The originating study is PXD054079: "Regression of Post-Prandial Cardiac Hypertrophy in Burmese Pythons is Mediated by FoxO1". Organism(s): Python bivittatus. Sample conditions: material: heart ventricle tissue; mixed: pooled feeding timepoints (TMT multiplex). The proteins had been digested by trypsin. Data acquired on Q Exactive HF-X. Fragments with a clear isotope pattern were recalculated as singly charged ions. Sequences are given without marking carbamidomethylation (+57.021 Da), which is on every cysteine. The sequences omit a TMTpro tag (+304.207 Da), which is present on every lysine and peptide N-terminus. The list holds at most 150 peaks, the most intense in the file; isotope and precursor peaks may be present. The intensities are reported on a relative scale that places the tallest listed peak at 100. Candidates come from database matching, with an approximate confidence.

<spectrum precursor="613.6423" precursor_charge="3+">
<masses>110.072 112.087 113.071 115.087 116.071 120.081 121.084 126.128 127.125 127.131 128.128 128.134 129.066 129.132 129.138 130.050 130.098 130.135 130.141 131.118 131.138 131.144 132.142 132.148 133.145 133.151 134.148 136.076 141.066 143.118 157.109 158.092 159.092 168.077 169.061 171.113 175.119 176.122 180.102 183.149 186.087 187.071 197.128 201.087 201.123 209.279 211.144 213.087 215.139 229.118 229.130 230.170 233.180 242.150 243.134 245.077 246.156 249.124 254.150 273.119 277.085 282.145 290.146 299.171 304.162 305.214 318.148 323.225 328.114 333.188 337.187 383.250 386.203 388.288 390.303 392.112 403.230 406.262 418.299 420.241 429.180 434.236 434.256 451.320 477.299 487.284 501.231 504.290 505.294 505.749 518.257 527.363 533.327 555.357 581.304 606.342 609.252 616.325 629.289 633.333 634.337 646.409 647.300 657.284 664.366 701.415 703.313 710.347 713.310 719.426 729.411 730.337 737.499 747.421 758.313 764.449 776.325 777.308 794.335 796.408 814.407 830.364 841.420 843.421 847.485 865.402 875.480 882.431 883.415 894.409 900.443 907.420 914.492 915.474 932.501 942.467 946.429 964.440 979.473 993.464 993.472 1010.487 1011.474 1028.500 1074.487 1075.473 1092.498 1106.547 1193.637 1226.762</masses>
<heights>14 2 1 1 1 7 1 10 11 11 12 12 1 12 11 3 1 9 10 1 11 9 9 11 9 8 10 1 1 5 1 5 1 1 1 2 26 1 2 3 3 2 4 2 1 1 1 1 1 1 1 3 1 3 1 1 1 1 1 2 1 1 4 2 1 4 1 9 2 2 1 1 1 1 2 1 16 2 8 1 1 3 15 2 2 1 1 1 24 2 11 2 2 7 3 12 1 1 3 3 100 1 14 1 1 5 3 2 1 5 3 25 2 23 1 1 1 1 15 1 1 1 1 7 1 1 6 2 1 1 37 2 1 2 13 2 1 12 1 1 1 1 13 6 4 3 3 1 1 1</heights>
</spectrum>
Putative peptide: EAEIQGLM(+15.99)EDLDR 0.99
PTMs: oxidation on M8
Molecular formula: C70[13C]7H128N18[15N]2O29S
Calculated monoisotopic mass: 1837.9052 Da
Precursor mass error: -0.1 ppm
Intensity explained: 79%
Bonds covered: 12 of 12
Protein match: Protein S100 (S100A6, A0A9F2NIU9)
Residues: 50-62
Organism: Python bivittatus
Observed mass: 1837.905 Da
Order not fixed by the main ion series: none
Explained peaks: 112.087 is Imm-R-NH3 | 126.128 is reporter ion | 127.125 is reporter ion | 127.131 is reporter ion | 128.128 is reporter ion | 128.134 is reporter ion | 129.132 is reporter ion | 129.138 is reporter ion | 130.135 is reporter ion | 130.141 is reporter ion | 131.138 is reporter ion | 131.144 is reporter ion | 132.142 is reporter ion | 132.148 is reporter ion | 133.145 is reporter ion | 133.151 is reporter ion | 134.148 is reporter ion | 143.118 is internal GL-CO | 157.109 is y1-H2O | 158.092 is y1-NH3 | 171.113 is internal GL | 175.119 is y1 | 176.122 is y1 isotope | 186.087 is internal QG | 201.087 is internal AE | 201.123 is internal DL-CO | 215.139 is internal EI-CO | 229.118 is internal DL | 242.150 is internal IQ | 243.134 is internal EI | 245.077 is internal ED | 273.119 is y2-NH3 | 277.085 is internal M(+15.99)E | 290.146 is y2 | 299.171 is internal IQG | 305.214 is intact tag | 318.148 is internal GLM(+15.99) | 386.203 is y3-NH3 | 392.112 is internal M(+15.99)ED | 403.230 is y3 | 406.262 is a1 | 434.256 is b1 | 477.299 is a2 | 487.284 is b2-H2O | 501.231 is y4-NH3 | 505.294 is b2 | 518.257 is y4 | 606.342 is a3 | 616.325 is b3-H2O | 629.289 is y5-H2O | 634.337 is b3 | 647.300 is y5 | 719.426 is a4 | 729.411 is b4-H2O | 730.337 is y6-CH4SO | 747.421 is b4 | 776.325 is y6-H2O | 777.308 is y6-NH3 | 794.335 is y6 | 843.421 is y7-CH4SO | 847.485 is a5 | 875.480 is b5 | 900.443 is y8-CH4SO | 907.420 is y7 | 914.492 is b6-H2O | 915.474 is b6-NH3 | 932.501 is b6 | 946.429 is y8-H2O | 964.440 is y8 | 1028.500 is y9-CH4SO | 1074.487 is y9-H2O | 1075.473 is y9-NH3 | 1092.498 is y9